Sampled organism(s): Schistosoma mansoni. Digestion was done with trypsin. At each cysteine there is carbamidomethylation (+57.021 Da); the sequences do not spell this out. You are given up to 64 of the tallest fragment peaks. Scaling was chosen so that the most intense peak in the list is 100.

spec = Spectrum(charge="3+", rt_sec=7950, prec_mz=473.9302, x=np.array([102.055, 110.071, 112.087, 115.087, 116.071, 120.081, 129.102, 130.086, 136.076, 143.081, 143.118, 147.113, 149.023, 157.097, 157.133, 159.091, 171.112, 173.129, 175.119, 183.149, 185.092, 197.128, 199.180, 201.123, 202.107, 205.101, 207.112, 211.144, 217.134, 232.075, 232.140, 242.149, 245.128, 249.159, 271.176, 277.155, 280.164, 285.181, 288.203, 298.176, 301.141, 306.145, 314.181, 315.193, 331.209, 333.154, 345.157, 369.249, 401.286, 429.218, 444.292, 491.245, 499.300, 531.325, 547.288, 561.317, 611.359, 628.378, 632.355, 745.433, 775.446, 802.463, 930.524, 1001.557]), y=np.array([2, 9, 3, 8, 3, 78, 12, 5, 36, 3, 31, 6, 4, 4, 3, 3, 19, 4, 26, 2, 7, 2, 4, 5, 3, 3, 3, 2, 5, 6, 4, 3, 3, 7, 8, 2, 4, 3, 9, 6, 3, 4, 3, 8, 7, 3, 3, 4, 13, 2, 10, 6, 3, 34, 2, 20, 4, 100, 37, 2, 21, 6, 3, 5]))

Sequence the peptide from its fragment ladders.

The precursor at m/z 473.9302, charge 3+, has a neutral mass of 1418.769 Da.

From the C-terminus, the y series, with water plus one proton (19.018) as its origin:
y1 175.119: +156.101 = R
y2 288.203: +113.084 = L/I
y3 401.286: +113.083 = L/I
y4 561.317: +160.031 = C(+57.02)
y5 632.355: +71.038 = A
y6 745.433: +113.078 = L/I
y7 802.463: +57.030 = G
y(n) 930.524: +128.061 = a gap (could be Q, or A + G, in either order)
y(n) 1001.557: +71.033 = A
Between the last y ion and the whole peptide (MH+): 418.22 = a stretch that the mass alone does not identify

Reading from the N-terminal end, the b series starts at a proton (1.007):
b2 143.081: +142.074 = maybe A + A
b3 306.145: +163.064 = Y
b(n) 547.288: +241.143 = a gap (could be L/I + Q, in either order)

Given the precursor mass, the b ion at 306.145 and the y ion at 1001.557 break bonds that are 113.08 apart: L/I
Given the precursor mass, the b ion at 547.288 and the y ion at 930.524 break bonds that are 57.03 apart: G
Given the precursor mass, the b ion at 547.288 and the y ion at 802.463 break bonds that are 71.03 apart: A

From these steps alone: <gap 142.074>YLAGAGLACLLR. Leu and Ile weigh the same, so both are written L.

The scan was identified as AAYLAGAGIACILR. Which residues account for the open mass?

AA weighs 142.074, for the gap of 142.074.
The peptide's calculated mass is 1418.770 Da.

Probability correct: 0.99
Assigned peaks:
632.36 → y5
136.08 → imm Y
175.12 → y1
561.32 → y4
401.29 → y3
288.20 → y2
271.18 → y2-NH3
115.09 → a2
802.46 → y7
1001.56 → y10
306.15 → b3
242.15 → int(LAG)
143.08 → b2
930.52 → y9
112.09 → imm R-NH3
345.16 → int(IAC)
745.43 → y6
547.29 → b6